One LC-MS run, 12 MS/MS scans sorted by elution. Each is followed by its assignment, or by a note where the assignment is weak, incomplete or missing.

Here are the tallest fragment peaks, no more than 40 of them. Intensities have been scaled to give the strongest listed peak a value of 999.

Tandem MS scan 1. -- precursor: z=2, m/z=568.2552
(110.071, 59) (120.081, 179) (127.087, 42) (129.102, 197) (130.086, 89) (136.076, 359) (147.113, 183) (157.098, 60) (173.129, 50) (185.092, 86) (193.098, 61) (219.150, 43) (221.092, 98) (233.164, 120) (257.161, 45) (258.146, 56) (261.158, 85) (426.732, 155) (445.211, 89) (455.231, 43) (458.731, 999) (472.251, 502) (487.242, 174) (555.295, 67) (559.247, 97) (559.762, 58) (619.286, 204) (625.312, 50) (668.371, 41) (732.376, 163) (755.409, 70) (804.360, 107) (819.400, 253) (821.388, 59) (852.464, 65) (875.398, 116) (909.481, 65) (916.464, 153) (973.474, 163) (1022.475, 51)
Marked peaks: 147.113 = y1 +K, 129.102 = y1-18, 130.086 = y1-17, 257.161 = y2-18, 258.146 = y2-17, 559.247 = precursor-18^2, 110.071 = immonium H, 120.081 = immonium F
Suggested sequence: EC[Methylthio]NHLAFQK
Posterior probability: 0.60
Neutral mass: 1134.496 Da
Likely also present: YGPSLM[Oxidation]PGGNK/2 at m/z 568.78, with 221.092 = b2, 261.158 = y2, 472.251 = y5, 619.286 = y6, 732.376 = y7, 819.400 = y8, 973.474 = y10

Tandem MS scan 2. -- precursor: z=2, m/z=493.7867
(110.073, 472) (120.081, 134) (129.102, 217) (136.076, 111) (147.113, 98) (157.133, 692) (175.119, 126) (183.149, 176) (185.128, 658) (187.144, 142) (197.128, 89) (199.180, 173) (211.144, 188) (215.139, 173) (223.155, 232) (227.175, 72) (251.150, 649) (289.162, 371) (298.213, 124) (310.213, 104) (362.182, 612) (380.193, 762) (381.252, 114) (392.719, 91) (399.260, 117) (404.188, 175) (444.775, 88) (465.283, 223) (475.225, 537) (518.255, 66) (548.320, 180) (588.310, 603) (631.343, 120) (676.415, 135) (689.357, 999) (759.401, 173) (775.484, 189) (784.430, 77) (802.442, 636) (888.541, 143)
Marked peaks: 175.119 = y1 +R, 289.162 = y3 +GG, 404.188 = y4 +D, 475.225 = y5 +A, 588.310 = y6 +L, 689.357 = y7 +T, 802.442 = y8 +L, 185.128 = b2 +AL, 298.213 = b3 +L, 399.260 = b4 +T, 784.430 = y8-18, 392.719 = y8-18^2, 381.252 = b4-18, 157.133 = a2, 187.144 = int LT-28, 197.128 = int LT-18, 199.180 = int LL-28, 215.139 = int LT, 227.175 = int LL
Suggested sequence: ALLTLADGGR
Posterior probability: 0.99
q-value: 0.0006 | Source protein: Annexin A3 (Anxa3, P14669) | Location: 156-165 | Neutral mass: 985.559 Da

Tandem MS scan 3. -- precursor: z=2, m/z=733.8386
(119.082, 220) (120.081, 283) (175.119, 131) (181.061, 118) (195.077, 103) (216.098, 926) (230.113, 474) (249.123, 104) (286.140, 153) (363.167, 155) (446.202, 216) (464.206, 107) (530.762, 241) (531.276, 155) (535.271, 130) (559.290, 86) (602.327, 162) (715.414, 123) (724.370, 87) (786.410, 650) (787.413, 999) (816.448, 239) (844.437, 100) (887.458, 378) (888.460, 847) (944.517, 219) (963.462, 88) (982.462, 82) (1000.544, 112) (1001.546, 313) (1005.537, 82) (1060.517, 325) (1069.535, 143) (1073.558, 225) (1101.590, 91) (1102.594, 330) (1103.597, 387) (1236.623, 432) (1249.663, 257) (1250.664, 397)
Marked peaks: 175.119 = y1 +R, 963.462 = y9, 1060.517 = y10 +P, 530.762 = y10^2, 120.081 = immonium F
Suggested sequence: GDFSPFGNTQGPSR
Posterior probability: 0.60
Neutral mass: 1465.663 Da
Likely also present: SQFTITPGSEQIR/2 at m/z 732.38, with 216.098 = b2, 363.167 = b3, 786.410 = y7, 887.458 = y8, 1000.544 = y9, 1101.590 = y10

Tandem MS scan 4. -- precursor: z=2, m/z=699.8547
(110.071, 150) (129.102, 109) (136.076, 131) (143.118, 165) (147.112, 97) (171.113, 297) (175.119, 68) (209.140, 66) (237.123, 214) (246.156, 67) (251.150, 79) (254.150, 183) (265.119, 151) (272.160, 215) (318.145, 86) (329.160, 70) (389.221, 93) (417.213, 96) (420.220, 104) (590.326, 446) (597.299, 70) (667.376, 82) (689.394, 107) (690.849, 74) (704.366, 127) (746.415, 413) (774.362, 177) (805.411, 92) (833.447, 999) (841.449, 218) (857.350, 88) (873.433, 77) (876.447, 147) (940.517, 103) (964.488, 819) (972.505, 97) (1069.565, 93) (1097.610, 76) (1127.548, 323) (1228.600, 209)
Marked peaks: 175.119 = y1 +R, 420.220 = y4 +TGS, 590.326 = y6 +GL, 689.394 = y7 +V, 746.415 = y8 +G, 833.447 = y9 +S, 964.488 = y10 +M, 1127.548 = y11 +Y, 1228.600 = y12 +T, 171.113 = b2 +VA, 272.160 = b3 +T, 254.150 = b3-18, 417.213 = b4-18, 143.118 = a2, 690.849 = precursor-18^2, 237.123 = int TY-28, 265.119 = int TY, 136.076 = immonium Y
Suggested sequence: VATYMSGVGLTGSR
Posterior probability: 0.99
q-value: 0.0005 | Source protein: Uridine diphosphate glucose pyrophosphatase NUDT14 (Nudt14, D4A1D4) | Location: 139-152 | Neutral mass: 1397.695 Da

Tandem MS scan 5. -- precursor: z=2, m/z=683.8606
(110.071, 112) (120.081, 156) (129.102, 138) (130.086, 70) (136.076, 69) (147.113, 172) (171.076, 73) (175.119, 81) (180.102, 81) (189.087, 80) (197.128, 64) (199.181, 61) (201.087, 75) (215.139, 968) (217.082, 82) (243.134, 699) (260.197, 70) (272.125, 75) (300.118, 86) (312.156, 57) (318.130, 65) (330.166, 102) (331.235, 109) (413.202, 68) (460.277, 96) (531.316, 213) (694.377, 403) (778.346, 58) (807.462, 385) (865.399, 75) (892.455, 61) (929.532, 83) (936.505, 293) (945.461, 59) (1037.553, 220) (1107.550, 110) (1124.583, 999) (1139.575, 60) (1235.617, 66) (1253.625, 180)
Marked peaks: 147.113 = y1 +K, 260.197 = y2 +I, 331.235 = y3 +A, 460.277 = y4 +E, 531.316 = y5 +A, 694.377 = y6 +Y, 807.462 = y7 +L, 936.505 = y8 +E, 1037.553 = y9 +T, 1124.583 = y10 +S, 1253.625 = y11 +E, 243.134 = b2 +LE, 330.166 = b3 +S, 129.102 = y1-18, 130.086 = y1-17, 1107.550 = y10-17, 1235.617 = y11-18, 312.156 = b3-18, 413.202 = b4-18, 215.139 = a2, 171.076 = int ST-18, 189.087 = int ST, 201.087 = int AE, 217.082 = int ES, 272.125 = int AEA, 300.118 = int EST-18, 318.130 = int EST, 136.076 = immonium Y
Suggested sequence: LESTELYAEAIK
Posterior probability: 0.99
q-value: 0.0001 | Neutral mass: 1365.707 Da

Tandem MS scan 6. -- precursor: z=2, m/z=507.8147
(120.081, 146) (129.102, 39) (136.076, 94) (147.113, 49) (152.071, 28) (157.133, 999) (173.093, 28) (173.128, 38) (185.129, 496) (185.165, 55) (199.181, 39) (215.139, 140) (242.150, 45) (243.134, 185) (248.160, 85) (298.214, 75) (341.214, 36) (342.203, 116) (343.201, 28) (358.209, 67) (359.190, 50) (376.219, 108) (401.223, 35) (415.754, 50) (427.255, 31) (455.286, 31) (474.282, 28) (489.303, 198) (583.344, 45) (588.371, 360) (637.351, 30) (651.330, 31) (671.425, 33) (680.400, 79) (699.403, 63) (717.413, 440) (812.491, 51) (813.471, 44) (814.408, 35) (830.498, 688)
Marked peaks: 147.113 = y1 +K, 248.160 = y2 +T, 376.219 = y3 +Q, 489.303 = y4 +L, 588.371 = y5 +V, 717.413 = y6 +E, 830.498 = y7 +L, 415.754 = y7^2, 185.129 = b2 +AI, 298.214 = b3 +L, 427.255 = b4 +E, 129.102 = y1-18, 358.209 = y3-18, 359.190 = y3-17, 699.403 = y6-18, 812.491 = y7-18, 813.471 = y7-17, 157.133 = a2, 215.139 = int LE-28, 242.150 = int LQ, 243.134 = int LE, 342.203 = int LEV, 455.286 = int ILEV
Suggested sequence: AILEVLQTK
Posterior probability: 0.99
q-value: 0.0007 | Source protein: Triokinase/FMN cyclase (Tkfc, Q4KLZ6) | Location: 568-576 | Neutral mass: 1013.615 Da

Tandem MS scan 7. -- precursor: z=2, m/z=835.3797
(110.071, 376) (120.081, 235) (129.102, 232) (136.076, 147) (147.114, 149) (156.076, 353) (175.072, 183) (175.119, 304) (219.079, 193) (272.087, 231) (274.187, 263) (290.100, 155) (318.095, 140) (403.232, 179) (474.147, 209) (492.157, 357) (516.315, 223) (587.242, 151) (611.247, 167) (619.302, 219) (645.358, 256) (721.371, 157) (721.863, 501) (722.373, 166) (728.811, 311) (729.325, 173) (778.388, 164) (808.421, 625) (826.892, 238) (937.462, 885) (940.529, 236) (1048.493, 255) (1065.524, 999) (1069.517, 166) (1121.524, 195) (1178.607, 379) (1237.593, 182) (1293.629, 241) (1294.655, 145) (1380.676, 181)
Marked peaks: 175.119 = y1 +R, 274.187 = y2 +V, 403.232 = y3 +E, 516.315 = y4 +L, 645.358 = y5 +E, 808.421 = y6 +Y, 937.462 = y7 +E, 1065.524 = y8 +Q, 1178.607 = y9 +L, 1293.629 = y10 +D, 1380.676 = y11 +S, 175.072 = b2 +SS, 290.100 = b3 +D, 492.157 = b5 +SD, 1048.493 = y8-17, 272.087 = b3-18, 474.147 = b5-18, 318.095 = int DSD, 136.076 = immonium Y
Suggested sequence: SSDSDLQEYELEVR
Posterior probability: 0.99
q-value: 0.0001 | Source protein: Fibronectin type III domain containing 3B (Fndc3b, A0ABK0LL52) | Location: 260-273 | Neutral mass: 1668.745 Da

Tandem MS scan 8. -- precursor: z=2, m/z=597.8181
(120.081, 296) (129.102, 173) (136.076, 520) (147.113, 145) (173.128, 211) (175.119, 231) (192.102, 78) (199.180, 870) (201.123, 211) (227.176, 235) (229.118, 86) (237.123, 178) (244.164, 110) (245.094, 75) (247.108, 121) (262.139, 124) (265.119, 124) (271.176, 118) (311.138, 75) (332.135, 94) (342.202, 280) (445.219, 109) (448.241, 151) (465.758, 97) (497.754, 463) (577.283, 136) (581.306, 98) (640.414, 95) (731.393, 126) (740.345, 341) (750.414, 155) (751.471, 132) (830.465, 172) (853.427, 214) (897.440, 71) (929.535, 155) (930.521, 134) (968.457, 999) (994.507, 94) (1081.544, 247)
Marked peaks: 147.113 = y1 +K, 262.139 = y2 +D, 448.241 = y4 +SV, 577.283 = y5 +E, 740.345 = y6 +Y, 853.427 = y7 +L, 968.457 = y8 +D, 1081.544 = y9 +L, 227.176 = b2 +LL, 342.202 = b3 +D, 129.102 = y1-18, 199.180 = a2, 201.123 = int LD-28, 229.118 = int LD, 136.076 = immonium Y
Suggested sequence: LLDLYESVDK
Posterior probability: 0.99
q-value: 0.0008 | Source protein: SKI3 subunit of superkiller complex (Skic3, D3ZL50) | Location: 103-112 | Neutral mass: 1193.622 Da

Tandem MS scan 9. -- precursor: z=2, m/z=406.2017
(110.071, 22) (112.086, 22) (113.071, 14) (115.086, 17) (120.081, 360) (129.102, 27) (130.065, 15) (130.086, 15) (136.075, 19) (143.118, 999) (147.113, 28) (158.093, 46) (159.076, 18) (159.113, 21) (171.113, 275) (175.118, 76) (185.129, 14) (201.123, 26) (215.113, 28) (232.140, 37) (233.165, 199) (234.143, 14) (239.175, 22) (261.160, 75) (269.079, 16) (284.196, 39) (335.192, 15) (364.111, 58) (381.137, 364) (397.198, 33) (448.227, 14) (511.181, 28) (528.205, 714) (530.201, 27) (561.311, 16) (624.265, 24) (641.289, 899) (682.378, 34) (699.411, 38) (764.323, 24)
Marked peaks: 175.118 = y1 +R, 232.140 = y2 +G, 381.137 = y3 +C[Methylthio], 528.205 = y4 +F, 641.289 = y5 +L, 171.113 = b2 +GI, 284.196 = b3 +L, 158.093 = y1-17, 215.113 = y2-17, 364.111 = y3-17, 511.181 = y4-17, 624.265 = y5-17, 143.118 = a2, 397.198 = precursor-18^2, 233.165 = int LF-28, 261.160 = int LF, 112.086 = immonium R-17, 120.081 = immonium F
Suggested sequence: GILFC[Methylthio]GR
Posterior probability: 0.99
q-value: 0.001 | Source protein: Serpin B6 (Serpinb6a, A0ABK0LM84) | Location: 433-439 | Neutral mass: 810.389 Da

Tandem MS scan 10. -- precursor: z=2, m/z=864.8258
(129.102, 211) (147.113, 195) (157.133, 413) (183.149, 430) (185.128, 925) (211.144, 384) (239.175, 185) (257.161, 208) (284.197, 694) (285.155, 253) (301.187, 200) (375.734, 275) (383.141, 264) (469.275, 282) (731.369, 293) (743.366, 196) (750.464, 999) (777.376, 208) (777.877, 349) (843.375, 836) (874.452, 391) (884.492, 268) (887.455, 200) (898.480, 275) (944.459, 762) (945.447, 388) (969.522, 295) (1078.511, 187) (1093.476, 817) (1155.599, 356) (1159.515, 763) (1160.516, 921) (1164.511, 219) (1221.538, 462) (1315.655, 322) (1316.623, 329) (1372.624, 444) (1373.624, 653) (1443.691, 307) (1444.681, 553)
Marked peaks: 731.369 = y6, 887.455 = y8 +GV, 1093.476 = y10 +C[Methylthio]G, 1164.511 = y11 +A, 1221.538 = y12 +G
Suggested sequence: GDEGC[Methylthio]GAC[Methylthio]GGVQEELGR
Posterior probability: 0.90
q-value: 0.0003 | Neutral mass: 1727.637 Da

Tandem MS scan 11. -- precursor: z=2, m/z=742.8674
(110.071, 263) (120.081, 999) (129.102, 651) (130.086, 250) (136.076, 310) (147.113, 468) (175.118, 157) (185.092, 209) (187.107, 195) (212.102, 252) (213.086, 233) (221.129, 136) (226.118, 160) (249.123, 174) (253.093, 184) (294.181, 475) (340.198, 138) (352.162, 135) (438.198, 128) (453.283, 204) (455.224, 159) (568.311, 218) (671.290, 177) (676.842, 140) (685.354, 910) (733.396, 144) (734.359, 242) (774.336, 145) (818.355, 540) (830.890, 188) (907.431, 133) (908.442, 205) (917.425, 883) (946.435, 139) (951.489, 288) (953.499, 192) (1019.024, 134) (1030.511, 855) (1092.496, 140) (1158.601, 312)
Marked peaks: 147.113 = y1 +K, 294.181 = y2 +F, 671.290 = y5 +C[Methylthio]EV, 818.355 = y6 +F, 917.425 = y7 +V, 1030.511 = y8 +L, 1158.601 = y9 +K, 685.354 = y11^2 +PN, 213.086 = b2 +DP, 455.224 = b4 +NK, 568.311 = b5 +L, 1092.496 = b9, 129.102 = y1-18, 130.086 = y1-17, 676.842 = y11-17^2, 438.198 = b4-17, 185.092 = a2, 734.359 = precursor-17^2, 212.102 = int PN, 340.198 = int PNK, 453.283 = int PNKL, 120.081 = immonium F
Suggested sequence: DPNKLVFC[Methylthio]EVFK
Posterior probability: 0.99
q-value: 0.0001 | Neutral mass: 1483.720 Da

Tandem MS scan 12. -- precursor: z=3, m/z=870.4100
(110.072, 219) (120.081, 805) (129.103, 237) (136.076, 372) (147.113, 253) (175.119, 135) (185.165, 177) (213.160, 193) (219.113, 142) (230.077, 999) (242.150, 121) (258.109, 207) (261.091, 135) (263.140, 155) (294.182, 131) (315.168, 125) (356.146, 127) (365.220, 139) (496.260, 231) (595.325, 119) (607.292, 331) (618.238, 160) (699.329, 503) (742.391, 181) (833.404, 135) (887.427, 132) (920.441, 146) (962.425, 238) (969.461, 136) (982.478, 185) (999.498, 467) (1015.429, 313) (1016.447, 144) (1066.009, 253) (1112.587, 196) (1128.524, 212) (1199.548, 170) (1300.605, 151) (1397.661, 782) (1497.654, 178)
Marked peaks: 147.113 = y1 +K, 294.182 = y2 +F, 365.220 = y3 +A, 496.260 = y4 +M, 595.325 = y5 +V, 742.391 = y6 +F, 999.498 = y8 +QE, 1112.587 = y9 +L, 607.292 = b5, 962.425 = b8 +PEE, 129.103 = y1-18, 982.478 = y8-17, 356.146 = int EPE, 618.238 = int PEEFD, 120.081 = immonium F
Suggested sequence: KFAMEPEEFDSDALQEFVMAFK
Posterior probability: 0.90
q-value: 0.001 | Source protein: Protein disulfide-isomerase A4 (Pdia4, P38659) | Location: 483-504 | Neutral mass: 2608.208 Da

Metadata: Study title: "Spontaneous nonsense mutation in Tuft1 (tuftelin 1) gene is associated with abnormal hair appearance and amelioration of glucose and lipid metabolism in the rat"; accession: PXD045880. Species: Rattus norvegicus. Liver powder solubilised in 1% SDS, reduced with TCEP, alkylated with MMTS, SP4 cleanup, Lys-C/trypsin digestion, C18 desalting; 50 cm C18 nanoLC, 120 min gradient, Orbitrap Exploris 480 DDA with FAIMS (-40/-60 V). Proteolysis was carried out with trypsin. Recorded with HCD fragmentation (instrument: Orbitrap Exploris 480).